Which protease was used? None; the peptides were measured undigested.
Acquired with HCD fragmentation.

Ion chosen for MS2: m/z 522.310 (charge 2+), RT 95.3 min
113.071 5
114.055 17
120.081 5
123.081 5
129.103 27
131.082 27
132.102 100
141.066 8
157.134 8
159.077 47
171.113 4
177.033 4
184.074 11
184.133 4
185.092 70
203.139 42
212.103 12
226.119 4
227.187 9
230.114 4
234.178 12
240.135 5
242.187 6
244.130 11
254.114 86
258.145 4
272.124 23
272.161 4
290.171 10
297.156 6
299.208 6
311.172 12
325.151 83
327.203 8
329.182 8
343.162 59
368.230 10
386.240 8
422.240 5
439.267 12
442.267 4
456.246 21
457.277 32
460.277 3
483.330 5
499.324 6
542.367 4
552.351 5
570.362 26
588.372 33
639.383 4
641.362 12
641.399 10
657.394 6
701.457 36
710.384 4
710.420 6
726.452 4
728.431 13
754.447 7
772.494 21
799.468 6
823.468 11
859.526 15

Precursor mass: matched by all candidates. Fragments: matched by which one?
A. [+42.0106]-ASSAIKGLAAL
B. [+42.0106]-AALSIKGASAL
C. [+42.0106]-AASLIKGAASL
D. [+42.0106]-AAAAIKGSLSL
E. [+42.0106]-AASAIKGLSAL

E; [+42.0106]-AASAIKGLSAL.

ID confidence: confident, 99%
Peak identities: 114.06 b1, 131.08 internal AS-CO, 132.10 y1, 141.07 internal AS-H2O, 159.08 internal AS, 171.11 internal GL, 185.09 b2, 203.14 y2, 212.10 internal ASA-H2O, 230.11 internal ASA, 240.14 internal GLS-H2O, 242.19 internal IK, 244.13 a3, 254.11 b3-H2O, 258.15 internal GLS, 272.12 b3, 272.16 y3-H2O, 290.17 y3, 299.21 internal IKG, 325.15 b4-H2O, 329.18 internal GLSA, 343.16 b4, 386.24 internal KGLS, 442.27 y5-H2O, 456.25 b5, 460.28 y5, 570.36 y6-H2O, 588.37 y6, 641.36 b7, 701.46 y7, 726.45 a8, 754.45 b8, 772.49 y8, 823.47 b9-H2O, 859.53 y9